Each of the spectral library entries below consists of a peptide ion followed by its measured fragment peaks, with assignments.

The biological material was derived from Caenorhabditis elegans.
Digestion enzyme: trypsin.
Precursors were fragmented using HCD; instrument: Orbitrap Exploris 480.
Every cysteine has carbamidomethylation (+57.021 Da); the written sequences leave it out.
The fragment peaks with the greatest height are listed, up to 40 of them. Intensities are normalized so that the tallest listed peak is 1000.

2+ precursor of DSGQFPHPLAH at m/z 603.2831
120.080,85 [immonium F]
129.101,105
130.086,86
136.075,259
156.076,697 [y1]
175.071,225 [a2]
175.119,81
185.055,87 [b2-H2O]
186.086,247 [int(GQ)]
203.065,346 [b2]
215.138,170
227.113,217 [y2]
235.117,157 [int(PH)]
242.076,178 [b3-H2O]
259.103,84
273.120,92 [int(SGQ)]
277.113,327
336.184,75 [y6++]
370.134,117 [b4-H2O]
388.143,382 [b4]
437.249,828 [y4]
465.235,74 [y8-NH3++]
502.265,97
516.288,192 [int(PHPLA)]
535.208,131 [b5]
543.311,155
545.772,89 [y10++]
556.294,83
574.306,179 [y5]
594.777,120 [p-NH3++]
671.359,1000 [y6]
769.313,93 [b7]
777.407,76
800.416,103
818.427,371 [y7]
848.439,90
963.474,130
988.492,116
1003.497,111 [y9]
1050.498,171 [b10]
How sure: 0.90

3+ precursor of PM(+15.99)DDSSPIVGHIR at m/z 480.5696
120.080,174
129.101,129
147.113,57
153.101,50
159.076,65
175.118,170 [y1]
183.149,137 [int(PI-CO)]
185.164,63
195.088,53 [int(GH)]
211.143,99 [int(PI)]
213.134,77 [y3++]
241.645,85 [y4++]
245.095,93 [b2]
288.202,74 [y2]
291.178,127 [y5++]
294.155,52 [int(VGH)]
312.176,240
360.123,58 [b3]
364.631,70
373.636,81
396.246,150 [y7++]
425.259,109 [y3]
459.238,51 [p-CH4SO+++]
475.146,136 [b4]
482.281,896 [y4]
485.283,71
544.168,72 [b5-H2O]
562.179,81 [b5]
581.348,1000 [y5]
585.208,59 [b6-CH4SO]
601.322,56
613.187,124
614.180,87
631.200,427 [b6-H2O]
649.210,470 [b6]
656.323,52
694.429,183 [y6]
747.420,104
791.488,199 [y7]
859.344,93 [b8]
How sure: 0.90
Also possible: P(+15.99)MDDSSPIVGHIR - 0.05

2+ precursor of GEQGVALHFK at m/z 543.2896
120.080,519 [immonium F]
129.102,233 [y1-H2O]
130.064,151
130.086,129 [y1-NH3]
136.075,121
141.065,294
146.060,121
147.112,269 [y1]
159.076,529 [a2]
159.091,261
169.133,126
171.148,488
175.118,198
187.070,436 [b2]
188.070,1000
199.142,150
205.096,383
248.159,247
272.173,271
294.181,214 [y2]
393.205,267
412.242,201
431.237,322 [y3]
441.253,321
441.746,476 [y8-NH3++]
487.255,154
566.250,157
589.286,191
615.358,442 [y5]
665.327,100
714.425,133 [y6]
766.377,102
771.446,638 [y7]
785.404,372
802.425,103
805.409,120
838.510,453
876.437,111
882.483,312 [y8-NH3]
899.509,146 [y8]
How sure: 0.99

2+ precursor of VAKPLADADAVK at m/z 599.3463
126.194,17
129.101,1000 [y1-H2O]
130.086,23 [y1-NH3]
143.117,42 [a2]
147.112,57 [y1]
183.150,20
200.139,201 [int(AK)]
287.099,20
299.208,35 [b3]
317.218,37 [y3]
397.205,41 [int(PLAD)]
450.246,110 [y9++]
468.243,23 [b10-NH3++]
503.279,48 [y5]
514.291,160 [y10++]
549.807,36 [y11++]
583.271,47 [int(PLADAD)]
618.310,31 [y6]
654.308,66
689.345,76 [y7]
753.375,47
802.427,37 [y8]
881.467,63 [b9]
899.478,789 [y9]
901.471,25
938.750,24
How sure: 0.99

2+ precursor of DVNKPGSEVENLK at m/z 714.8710
129.102,250 [y1-H2O]
130.085,29 [y1-NH3]
147.112,76 [y1]
187.107,220 [a2]
198.122,24
209.091,26
215.101,171 [b2]
225.132,26
226.117,254
243.144,320 [int(NK)]
260.195,20 [y2]
329.143,122 [b3]
335.168,30
352.196,19
353.181,39
374.237,42 [y3]
440.216,45 [b4-NH3]
457.240,21 [b4]
484.322,25
486.747,24 [y9++]
503.280,32 [y4]
550.800,77 [y10++]
599.265,19 [int(PGSEVE)]
602.349,31 [y5]
607.817,73 [y11++]
657.351,47 [y12++]
705.862,24 [p-H2O++]
706.354,126 [p-NH3++]
798.392,20
826.387,45
875.441,60 [y8]
926.453,19 [b9]
954.492,32 [y9-H2O]
955.471,44 [y9-NH3]
972.494,1000 [y9]
1055.489,24 [b10]
1100.588,41 [y10]
1169.521,48 [b11]
1214.625,33 [y11]
1282.625,19 [b12]
How sure: 0.99